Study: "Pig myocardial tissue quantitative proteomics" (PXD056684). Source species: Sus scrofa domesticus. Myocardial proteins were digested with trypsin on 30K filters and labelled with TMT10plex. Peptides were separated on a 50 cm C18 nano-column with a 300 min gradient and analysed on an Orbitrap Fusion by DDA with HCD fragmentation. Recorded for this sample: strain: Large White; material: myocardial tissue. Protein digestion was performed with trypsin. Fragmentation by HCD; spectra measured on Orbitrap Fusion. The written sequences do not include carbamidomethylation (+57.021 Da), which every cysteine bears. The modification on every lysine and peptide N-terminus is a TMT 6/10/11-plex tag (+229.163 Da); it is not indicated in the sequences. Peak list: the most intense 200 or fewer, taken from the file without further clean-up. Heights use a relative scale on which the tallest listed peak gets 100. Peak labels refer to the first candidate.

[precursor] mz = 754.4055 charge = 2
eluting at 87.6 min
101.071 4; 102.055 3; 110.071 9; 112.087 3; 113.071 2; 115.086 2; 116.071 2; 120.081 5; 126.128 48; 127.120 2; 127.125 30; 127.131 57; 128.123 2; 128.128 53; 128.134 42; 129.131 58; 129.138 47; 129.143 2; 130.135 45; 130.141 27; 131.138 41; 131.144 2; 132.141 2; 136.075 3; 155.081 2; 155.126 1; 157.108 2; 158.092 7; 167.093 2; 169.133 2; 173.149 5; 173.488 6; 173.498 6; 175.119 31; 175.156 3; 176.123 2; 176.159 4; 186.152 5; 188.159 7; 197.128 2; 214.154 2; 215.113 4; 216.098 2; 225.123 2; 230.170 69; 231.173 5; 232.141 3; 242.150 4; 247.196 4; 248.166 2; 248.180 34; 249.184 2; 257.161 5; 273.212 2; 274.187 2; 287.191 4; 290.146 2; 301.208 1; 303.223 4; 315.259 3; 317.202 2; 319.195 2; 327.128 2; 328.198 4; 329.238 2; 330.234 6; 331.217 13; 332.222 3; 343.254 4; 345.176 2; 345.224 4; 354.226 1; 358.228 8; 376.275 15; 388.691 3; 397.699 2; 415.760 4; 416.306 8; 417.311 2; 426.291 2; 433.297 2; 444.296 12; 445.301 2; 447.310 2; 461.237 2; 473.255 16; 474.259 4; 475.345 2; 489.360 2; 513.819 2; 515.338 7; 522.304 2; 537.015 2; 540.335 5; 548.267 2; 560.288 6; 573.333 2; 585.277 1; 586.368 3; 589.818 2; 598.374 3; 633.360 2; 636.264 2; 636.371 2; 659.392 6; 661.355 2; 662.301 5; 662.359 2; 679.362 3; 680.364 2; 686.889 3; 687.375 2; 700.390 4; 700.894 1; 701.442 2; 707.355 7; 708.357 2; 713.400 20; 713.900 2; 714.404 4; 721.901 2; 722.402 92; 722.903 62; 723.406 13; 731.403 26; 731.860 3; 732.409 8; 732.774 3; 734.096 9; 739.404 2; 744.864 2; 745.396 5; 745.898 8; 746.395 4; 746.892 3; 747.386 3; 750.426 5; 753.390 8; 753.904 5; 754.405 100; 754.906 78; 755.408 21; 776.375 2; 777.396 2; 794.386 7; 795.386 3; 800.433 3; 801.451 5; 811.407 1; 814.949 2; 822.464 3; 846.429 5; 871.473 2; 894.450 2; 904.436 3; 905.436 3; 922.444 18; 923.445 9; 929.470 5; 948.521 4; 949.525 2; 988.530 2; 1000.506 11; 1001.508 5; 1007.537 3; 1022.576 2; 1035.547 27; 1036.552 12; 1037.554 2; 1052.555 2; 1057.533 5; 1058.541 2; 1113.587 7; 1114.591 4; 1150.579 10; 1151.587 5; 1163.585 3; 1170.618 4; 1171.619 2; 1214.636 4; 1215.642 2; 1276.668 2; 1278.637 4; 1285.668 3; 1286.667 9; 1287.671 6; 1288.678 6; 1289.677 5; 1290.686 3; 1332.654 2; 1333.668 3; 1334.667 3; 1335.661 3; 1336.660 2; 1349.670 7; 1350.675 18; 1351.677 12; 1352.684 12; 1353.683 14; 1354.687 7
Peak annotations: {"175.119": "y1 +R", "232.141": "y2 +G", "345.224": "y3 +L", "586.368": "y5 +LQ", "801.451": "y7 +SQ", "948.521": "y8 +F", "1150.579": "y10 +DS", "358.228": "b1 +Q", "473.255": "b2 +D", "560.288": "b3 +S", "707.355": "b4 +F", "794.386": "b5 +S", "922.444": "b6 +Q", "1163.585": "b8 +LQ", "1276.668": "b9 +L", "157.108": "y1-H2O", "158.092": "y1-NH3", "215.113": "y2-NH3", "328.198": "y3-NH3", "776.375": "b5-H2O", "904.436": "b6-H2O", "330.234": "a1", "679.362": "a4", "894.450": "a6", "745.396": "parent-H2O²⁺", "745.898": "parent-NH3²⁺", "754.405": "parent²⁺", "101.071": "Q immonium", "112.087": "R-NH3 immonium", "120.081": "F immonium", "230.170": "cleaved tag", "126.128": "tag reporter", "127.120": "tag reporter", "127.125": "tag reporter", "127.131": "tag reporter", "128.123": "tag reporter", "128.128": "tag reporter", "128.134": "tag reporter", "129.131": "tag reporter", "129.138": "tag reporter", "129.143": "tag reporter", "130.135": "tag reporter", "130.141": "tag reporter", "131.138": "tag reporter", "131.144": "tag reporter", "132.141": "tag reporter+i", "176.123": "y1+i", "231.173": "cleaved tag+i", "474.259": "b2+i", "680.364": "a4+i", "708.357": "b4+i", "746.395": "parent-NH3²⁺+i", "746.892": "parent-NH3²⁺+2i", "754.906": "parent²⁺+i", "755.408": "parent²⁺+2i", "795.386": "b5+i", "905.436": "b6-H2O+i", "923.445": "b6+i", "949.525": "y8+i", "1151.587": "y10+i"}
Interpretation: QDSFSQLQLGR
Probability correct: 99%
Elemental formula: C62[13C]4H107N18[15N]O21
Cleavages seen: 9 of 10
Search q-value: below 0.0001
Observed mass: 1506.796 Da